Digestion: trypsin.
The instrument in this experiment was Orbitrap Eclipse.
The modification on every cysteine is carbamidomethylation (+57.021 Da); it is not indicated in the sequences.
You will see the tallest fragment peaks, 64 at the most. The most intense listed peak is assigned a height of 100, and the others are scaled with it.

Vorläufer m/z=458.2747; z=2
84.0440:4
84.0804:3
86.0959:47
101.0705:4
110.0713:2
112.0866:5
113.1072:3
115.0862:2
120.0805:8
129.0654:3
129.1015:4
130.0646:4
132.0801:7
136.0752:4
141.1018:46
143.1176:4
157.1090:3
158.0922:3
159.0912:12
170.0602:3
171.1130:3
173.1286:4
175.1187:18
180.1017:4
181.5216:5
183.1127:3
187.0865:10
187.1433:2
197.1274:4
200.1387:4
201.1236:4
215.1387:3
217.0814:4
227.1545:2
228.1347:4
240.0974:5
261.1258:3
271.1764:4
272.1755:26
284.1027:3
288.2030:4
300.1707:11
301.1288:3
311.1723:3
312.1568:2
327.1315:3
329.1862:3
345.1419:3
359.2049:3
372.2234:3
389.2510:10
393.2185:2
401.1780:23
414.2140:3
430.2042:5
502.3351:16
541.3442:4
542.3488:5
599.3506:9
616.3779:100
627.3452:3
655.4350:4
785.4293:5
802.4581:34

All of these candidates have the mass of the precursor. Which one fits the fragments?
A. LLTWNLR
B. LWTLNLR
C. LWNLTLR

Best fit: C
Matches among the b and y ions: 3 for A, 5 for B and 8 for C.

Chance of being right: 0.99
Explained peaks: 86.0959 -> L/I immonium | 112.0866 -> R-NH3 immonium | 157.1090 -> y1-H2O | 158.0922 -> y1-NH3 | 159.0912 -> W immonium | 175.1187 -> y1 | 187.1433 -> int. LT-CO | 197.1274 -> int. LT-H2O | 200.1387 -> int. NL-CO | 215.1387 -> int. LT | 228.1347 -> int. NL | 271.1764 -> y2-NH3 | 272.1755 -> a2 | 288.2030 -> y2 | 300.1707 -> b2 | 301.1288 -> int. WN | 372.2234 -> y3-NH3 | 389.2510 -> y3 | 393.2185 -> y6-NH3++ | 414.2140 -> b3 | 502.3351 -> y4 | 599.3506 -> y5-NH3 | 616.3779 -> y5 | 785.4293 -> y6-NH3 | 802.4581 -> y6